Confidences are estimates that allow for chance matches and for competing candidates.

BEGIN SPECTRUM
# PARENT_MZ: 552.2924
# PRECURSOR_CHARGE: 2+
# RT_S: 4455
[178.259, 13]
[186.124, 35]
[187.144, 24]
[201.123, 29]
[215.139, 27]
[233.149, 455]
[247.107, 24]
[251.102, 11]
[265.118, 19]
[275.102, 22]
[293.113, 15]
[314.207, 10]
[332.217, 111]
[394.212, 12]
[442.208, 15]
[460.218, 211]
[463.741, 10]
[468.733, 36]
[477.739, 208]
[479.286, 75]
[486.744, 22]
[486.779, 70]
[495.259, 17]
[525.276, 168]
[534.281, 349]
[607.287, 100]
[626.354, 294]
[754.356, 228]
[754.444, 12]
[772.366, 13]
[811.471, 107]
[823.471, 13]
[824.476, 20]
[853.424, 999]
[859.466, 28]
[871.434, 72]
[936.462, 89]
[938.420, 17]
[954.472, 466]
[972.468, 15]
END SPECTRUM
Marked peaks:
233.149: y2
332.217: y3
479.286: y4
626.354: y5
754.444: y6
811.471: y7
293.113: b2
772.366: b6
871.434: b7
486.744: b8²⁺
215.139: y2-H2O
314.207: y3-H2O
275.102: b2-H2O
460.218: b4-H2O
607.287: b5-H2O
754.356: b6-H2O
853.424: b7-H2O
954.472: b8-H2O
477.739: b8-H2O²⁺
265.118: a2
186.124: int. GK
201.123: int. VT
394.212: int. FFV
495.259: int. FFVT
Match: EYGKFFVTL (prob. 99%)
Formula: C55H78N10O14; Calculated mass: 1102.5699 Da; Error: +0.3 ppm; Share of listed intensity explained: 80%; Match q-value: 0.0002; From protein: Rho GTPase-activating protein 17 (ARHGAP17, Q68EM7)

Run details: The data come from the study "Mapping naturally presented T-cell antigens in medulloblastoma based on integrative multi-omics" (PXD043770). The analysed material came from Homo sapiens. Sample conditions: material: brain tumor tissue; clinical group: medulloblastoma; extract: HLA class I immunoprecipitation (W6/32). The peptides were analyzed without enzymatic digestion. Acquisition details: instrument Orbitrap Fusion Lumos, fragmentation CID.